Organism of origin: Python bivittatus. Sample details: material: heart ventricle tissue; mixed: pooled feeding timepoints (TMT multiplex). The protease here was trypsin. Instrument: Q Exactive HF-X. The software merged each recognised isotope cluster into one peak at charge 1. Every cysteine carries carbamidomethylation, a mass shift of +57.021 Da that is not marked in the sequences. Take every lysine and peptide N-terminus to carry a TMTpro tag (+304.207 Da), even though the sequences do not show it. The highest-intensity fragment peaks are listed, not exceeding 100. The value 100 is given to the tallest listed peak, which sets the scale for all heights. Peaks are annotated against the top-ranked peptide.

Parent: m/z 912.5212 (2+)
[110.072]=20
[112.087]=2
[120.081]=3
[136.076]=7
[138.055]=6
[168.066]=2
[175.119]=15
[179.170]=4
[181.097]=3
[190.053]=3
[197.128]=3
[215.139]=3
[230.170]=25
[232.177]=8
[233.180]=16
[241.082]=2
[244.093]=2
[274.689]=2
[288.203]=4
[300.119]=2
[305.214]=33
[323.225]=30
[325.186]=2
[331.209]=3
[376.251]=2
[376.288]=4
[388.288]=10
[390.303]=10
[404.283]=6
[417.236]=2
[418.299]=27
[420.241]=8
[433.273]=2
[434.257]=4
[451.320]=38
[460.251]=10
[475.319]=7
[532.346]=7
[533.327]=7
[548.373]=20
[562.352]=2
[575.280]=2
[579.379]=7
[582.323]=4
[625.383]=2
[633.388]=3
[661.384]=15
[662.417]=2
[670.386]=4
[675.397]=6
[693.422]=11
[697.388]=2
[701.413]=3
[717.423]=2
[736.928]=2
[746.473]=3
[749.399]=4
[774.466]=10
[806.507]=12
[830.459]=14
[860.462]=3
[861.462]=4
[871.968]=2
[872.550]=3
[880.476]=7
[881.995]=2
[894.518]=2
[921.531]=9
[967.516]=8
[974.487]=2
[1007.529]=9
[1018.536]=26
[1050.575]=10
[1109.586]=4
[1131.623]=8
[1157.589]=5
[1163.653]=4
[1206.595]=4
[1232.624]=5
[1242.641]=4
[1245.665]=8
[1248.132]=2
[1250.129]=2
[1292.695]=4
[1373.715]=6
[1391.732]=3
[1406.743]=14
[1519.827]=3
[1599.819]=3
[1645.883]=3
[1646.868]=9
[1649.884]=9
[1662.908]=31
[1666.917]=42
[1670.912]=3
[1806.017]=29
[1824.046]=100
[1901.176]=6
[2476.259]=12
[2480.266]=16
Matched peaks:
| m/z | ion |
|---|---|
| 305.214 | whole tag |
| 390.303 | a1 |
| 418.299 | b1 |
| 451.320 | y1 |
| 532.346 | b2 |
| 562.352 | y2-NH3 |
| 579.379 | y2 |
| 633.388 | a3 |
| 661.384 | b3 |
| 693.422 | y3 |
| 746.473 | a4 |
| 774.466 | b4 |
| 806.507 | y4 |
| 921.531 | y5 |
| 1018.536 | b6 |
| 1050.575 | y6 |
| 1131.623 | b7 |
| 1163.653 | y7 |
| 1245.665 | b8 |
| 1292.695 | y8 |
| 1373.715 | b9 |
| 1406.743 | y9 |
| 1824.046 | prec |
Matches:
#1 INEIEDLNQK [99%]
Modified residues: only the fixed ones; Share of listed intensity explained: 41%; Backbone bonds with an ion: 9 of 9; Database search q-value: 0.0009; From protein: Troponin I, cardiac muscle (TNNI3, A0A9F2WJI2); Termini: one end was not made by the enzyme; Residues whose order the peaks leave open: none